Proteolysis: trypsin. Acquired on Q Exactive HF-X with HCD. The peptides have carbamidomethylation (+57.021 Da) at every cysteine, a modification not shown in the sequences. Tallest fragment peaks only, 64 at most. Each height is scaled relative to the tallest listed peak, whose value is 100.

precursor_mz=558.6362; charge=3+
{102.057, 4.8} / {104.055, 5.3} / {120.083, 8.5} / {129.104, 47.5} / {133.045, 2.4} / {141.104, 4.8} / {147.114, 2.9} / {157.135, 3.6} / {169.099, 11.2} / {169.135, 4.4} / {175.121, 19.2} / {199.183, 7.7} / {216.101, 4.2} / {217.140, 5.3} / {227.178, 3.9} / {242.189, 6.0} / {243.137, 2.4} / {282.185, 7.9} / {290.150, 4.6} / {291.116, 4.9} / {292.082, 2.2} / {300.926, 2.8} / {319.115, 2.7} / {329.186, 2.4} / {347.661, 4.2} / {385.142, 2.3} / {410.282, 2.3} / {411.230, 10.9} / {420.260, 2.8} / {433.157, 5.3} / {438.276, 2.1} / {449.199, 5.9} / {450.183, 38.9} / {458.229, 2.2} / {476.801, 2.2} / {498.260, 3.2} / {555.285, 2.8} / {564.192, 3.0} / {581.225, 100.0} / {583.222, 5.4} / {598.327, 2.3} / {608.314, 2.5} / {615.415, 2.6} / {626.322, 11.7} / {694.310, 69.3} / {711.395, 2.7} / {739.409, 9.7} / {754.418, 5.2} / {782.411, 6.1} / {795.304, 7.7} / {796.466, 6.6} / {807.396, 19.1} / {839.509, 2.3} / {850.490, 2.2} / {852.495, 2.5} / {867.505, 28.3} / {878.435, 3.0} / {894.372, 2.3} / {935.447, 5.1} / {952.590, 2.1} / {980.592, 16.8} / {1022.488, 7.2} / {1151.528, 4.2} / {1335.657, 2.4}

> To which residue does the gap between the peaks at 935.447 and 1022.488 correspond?
The separation is 87.041, consistent with serine (S) at residue mass 87.032.

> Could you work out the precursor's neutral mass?
1672.887 Da, i.e. (m/z − 1.00728) × 3.

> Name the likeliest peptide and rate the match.
* IKPALESGALLMCDR | 98%

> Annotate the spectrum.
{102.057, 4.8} imm. E / {104.055, 5.3} imm. M / {120.083, 8.5} none / {129.104, 47.5} none / {133.045, 2.4} imm. C(cam) / {141.104, 4.8} int(PA-CO) / {147.114, 2.9} none / {157.135, 3.6} none / {169.099, 11.2} int(PA) / {169.135, 4.4} none / {175.121, 19.2} y1 / {199.183, 7.7} int(LL-CO) / {216.101, 4.2} int(SGA) / {217.140, 5.3} none / {227.178, 3.9} int(LL) / {242.189, 6.0} b2 / {243.137, 2.4} int(LE) / {282.185, 7.9} int(PAL) / {290.150, 4.6} y2 / {291.116, 4.9} y4++ / {292.082, 2.2} int(MC) / {300.926, 2.8} none / {319.115, 2.7} none / {329.186, 2.4} int(SGAL) / {347.661, 4.2} y5++ / {385.142, 2.3} none / {410.282, 2.3} b4 / {411.230, 10.9} int(PALE) / {420.260, 2.8} none / {433.157, 5.3} y3-NH3 / {438.276, 2.1} none / {449.199, 5.9} none / {450.183, 38.9} y3 / {458.229, 2.2} none / {476.801, 2.2} none / {498.260, 3.2} int(PALES) / {555.285, 2.8} int(PALESG) / {564.192, 3.0} y4-NH3 / {581.225, 100.0} y4 / {583.222, 5.4} none / {598.327, 2.3} none / {608.314, 2.5} none / {615.415, 2.6} none / {626.322, 11.7} none / {694.310, 69.3} y5 / {711.395, 2.7} none / {739.409, 9.7} none / {754.418, 5.2} none / {782.411, 6.1} none / {795.304, 7.7} none / {796.466, 6.6} b8 / {807.396, 19.1} y6 / {839.509, 2.3} a9 / {850.490, 2.2} none / {852.495, 2.5} none / {867.505, 28.3} b9 / {878.435, 3.0} y7 / {894.372, 2.3} none / {935.447, 5.1} y8 / {952.590, 2.1} a10 / {980.592, 16.8} b10 / {1022.488, 7.2} y9 / {1151.528, 4.2} y10 / {1335.657, 2.4} y12

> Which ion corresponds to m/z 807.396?
That peak, m/z 807.396, is y6: the last 6 residues (LLMCDR), charge 1+.

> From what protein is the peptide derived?
Thymidylate kinase (tmk, A0AAW9JV13, Carnobacterium maltaromaticum), residues 83 to 97.

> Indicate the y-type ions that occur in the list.
y1, y2, y3, y4, y5, y6, y7, y8, y9, y10 and y12.

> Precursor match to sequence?
With a calculated m/z of 558.6286, the error comes to +13.6 ppm.